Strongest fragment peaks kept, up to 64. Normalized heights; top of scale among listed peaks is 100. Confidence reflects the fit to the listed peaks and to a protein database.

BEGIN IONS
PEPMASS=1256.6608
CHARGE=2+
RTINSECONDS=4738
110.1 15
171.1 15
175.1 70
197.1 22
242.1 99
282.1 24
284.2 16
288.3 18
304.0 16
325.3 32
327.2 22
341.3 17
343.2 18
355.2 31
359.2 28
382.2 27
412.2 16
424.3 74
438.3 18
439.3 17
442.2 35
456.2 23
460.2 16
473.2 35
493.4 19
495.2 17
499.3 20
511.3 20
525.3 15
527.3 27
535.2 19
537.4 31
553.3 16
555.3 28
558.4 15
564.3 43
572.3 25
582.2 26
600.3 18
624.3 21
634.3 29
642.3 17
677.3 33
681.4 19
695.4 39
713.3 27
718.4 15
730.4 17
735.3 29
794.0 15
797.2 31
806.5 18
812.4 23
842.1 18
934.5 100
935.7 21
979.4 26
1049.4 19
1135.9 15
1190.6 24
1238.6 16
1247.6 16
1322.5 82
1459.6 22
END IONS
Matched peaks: 175.1 (y1 +R) | 288.3 (y2 +L) | 359.2 (y3 +A) | 473.2 (y4 +N) | 572.3 (y5 +V) | 735.3 (y6 +Y) | 806.5 (y7 +A) | 934.5 (y8 +Q) | 1049.4 (y9 +D) | 1322.5 (y12 +GSE) | 1459.6 (y13 +H) | 730.4 (y13(2+)) | 979.4 (y18(2+)) | 242.1 (b3 +AAV) | 355.2 (b4 +L) | 442.2 (b5 +S) | 555.3 (b6 +L) | 642.3 (b7 +S) | 713.3 (b8 +A) | 812.4 (b9 +V) | 1190.6 (b12 +QLH) | 456.2 (y4-17) | 718.4 (y6-17) | 424.3 (b5-18) | 537.4 (b6-18) | 624.3 (b7-18) | 695.4 (b8-18) | 327.2 (a4) | 527.3 (a6) | 110.1 (imm(H))
Interpretation: AAVLSLSAVQLHGSEDQAYVNALR, 99%
Share of listed intensity explained: 60%
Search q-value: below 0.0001
Observed mass: 2511.307 Da
Residues whose order the peaks leave open: A1-V3, Q10-L11, G13-E15

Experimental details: Sample origin: Salmonella phage SPN3US. The sample: material: cells; medium: M9CA medium with glucose. Digestion protease: trypsin. Spectrometer: Orbitrap Fusion Lumos. Low-resolution MS/MS; allow 0.5 m/z on fragment masses.